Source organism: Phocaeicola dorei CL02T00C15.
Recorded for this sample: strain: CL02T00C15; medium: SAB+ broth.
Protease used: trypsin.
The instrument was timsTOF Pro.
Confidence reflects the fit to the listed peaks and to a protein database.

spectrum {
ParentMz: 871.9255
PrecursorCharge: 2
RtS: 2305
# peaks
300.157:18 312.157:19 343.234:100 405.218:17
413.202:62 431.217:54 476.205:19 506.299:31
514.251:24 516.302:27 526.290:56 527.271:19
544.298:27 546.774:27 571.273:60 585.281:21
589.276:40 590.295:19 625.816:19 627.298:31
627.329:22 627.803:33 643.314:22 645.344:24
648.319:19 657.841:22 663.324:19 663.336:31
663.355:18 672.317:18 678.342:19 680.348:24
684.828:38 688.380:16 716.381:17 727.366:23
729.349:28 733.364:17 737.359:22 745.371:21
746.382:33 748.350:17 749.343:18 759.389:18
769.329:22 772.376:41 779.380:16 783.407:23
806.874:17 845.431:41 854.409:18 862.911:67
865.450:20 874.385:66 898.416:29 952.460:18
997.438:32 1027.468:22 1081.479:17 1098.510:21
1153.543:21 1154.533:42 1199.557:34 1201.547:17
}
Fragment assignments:
mz,ion
343.234,y(3)
506.299,y(4)
783.407,y(6)
898.416,y(7)
1027.468,y(8)
1098.510,y(9)
1199.557,y(10)
431.217,b(4)
544.298,b(5)
645.344,b(6)
716.381,b(7)
845.431,b(8)
1081.479,y(9)-NH3
648.319,y(11)-NH3++
806.874,y(14)-NH3++
312.157,b(3)-H2O
413.202,b(4)-H2O
526.290,b(5)-H2O
627.329,b(6)-H2O
516.302,a(5)
862.911,parent-H2O++
Peptide candidates: {"LSETITAEDNYYPVK": "99%"}
Chemical formula: C78H119N17O28; Monoisotopic mass: 1741.8410 Da; Precursor mass error: -2.6 ppm; Explained intensity: 40%; Cleavages seen: 8 of 14; Protein: DUF4249 domain-containing protein (QNN11_19110, A0AA95HLX9); Organism: Phocaeicola dorei